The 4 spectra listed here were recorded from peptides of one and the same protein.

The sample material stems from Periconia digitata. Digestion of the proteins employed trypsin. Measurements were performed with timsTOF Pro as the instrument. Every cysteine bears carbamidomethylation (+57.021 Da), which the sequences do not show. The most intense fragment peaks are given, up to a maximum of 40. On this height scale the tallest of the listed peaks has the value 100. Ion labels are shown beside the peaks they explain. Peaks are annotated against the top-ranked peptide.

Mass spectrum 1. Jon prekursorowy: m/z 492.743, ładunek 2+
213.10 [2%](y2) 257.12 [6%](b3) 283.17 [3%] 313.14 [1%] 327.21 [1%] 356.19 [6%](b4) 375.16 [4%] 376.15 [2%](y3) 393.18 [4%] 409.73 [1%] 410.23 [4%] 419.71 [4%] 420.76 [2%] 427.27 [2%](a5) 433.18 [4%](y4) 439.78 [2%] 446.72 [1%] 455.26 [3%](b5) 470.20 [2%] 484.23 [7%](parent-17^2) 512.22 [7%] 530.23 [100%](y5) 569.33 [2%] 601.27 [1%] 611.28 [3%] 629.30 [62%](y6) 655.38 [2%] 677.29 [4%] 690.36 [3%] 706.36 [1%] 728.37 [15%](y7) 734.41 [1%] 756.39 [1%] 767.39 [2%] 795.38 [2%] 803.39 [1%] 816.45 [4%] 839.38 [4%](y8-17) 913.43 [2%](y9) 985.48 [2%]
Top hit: AGQVVPGYGH (confidence 99%)

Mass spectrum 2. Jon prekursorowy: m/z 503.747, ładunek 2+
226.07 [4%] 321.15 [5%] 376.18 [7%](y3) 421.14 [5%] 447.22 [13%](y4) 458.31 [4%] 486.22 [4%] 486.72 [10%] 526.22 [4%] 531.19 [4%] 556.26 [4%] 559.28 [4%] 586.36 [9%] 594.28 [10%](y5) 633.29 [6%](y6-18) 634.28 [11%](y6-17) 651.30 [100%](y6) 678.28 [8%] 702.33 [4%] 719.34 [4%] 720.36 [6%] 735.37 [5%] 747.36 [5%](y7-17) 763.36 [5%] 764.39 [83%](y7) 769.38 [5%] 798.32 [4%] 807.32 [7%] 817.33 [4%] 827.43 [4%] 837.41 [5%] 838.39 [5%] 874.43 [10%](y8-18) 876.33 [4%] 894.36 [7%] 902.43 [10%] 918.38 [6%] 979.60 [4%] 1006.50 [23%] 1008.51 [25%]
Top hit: NQLGFADNK (confidence 99%)

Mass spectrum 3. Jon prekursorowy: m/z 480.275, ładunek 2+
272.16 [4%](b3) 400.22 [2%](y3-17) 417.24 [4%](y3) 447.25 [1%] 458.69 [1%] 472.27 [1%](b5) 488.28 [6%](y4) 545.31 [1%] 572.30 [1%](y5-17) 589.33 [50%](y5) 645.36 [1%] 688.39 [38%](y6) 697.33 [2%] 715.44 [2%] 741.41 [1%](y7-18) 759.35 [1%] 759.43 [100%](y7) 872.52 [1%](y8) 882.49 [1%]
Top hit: SLAVTALER (confidence 99%)

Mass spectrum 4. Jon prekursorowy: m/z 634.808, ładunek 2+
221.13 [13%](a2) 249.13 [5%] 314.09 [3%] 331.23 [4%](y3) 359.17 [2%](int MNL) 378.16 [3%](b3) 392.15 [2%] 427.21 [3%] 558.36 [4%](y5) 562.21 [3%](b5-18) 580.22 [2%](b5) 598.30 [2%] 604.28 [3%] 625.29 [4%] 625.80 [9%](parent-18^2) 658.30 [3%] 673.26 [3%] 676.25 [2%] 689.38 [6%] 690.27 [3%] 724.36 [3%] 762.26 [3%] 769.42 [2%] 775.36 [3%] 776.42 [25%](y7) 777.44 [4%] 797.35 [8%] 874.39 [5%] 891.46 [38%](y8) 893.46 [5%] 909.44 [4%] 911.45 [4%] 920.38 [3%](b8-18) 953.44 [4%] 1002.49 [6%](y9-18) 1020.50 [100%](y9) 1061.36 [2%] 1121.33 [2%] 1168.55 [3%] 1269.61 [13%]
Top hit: TFEDSMNLIAK (confidence 99%)

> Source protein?
Citrate synthase (PDIGIT_LOCUS4129, A0A9W4UB99).

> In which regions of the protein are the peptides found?
SLAVTALER (173-181), TFEDSMNLIAK (202-212), NQLGFADNK (245-253), AGQVVPGYGH (342-351).

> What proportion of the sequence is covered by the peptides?
The peptides include 39 of the 469 residues of the protein (8%).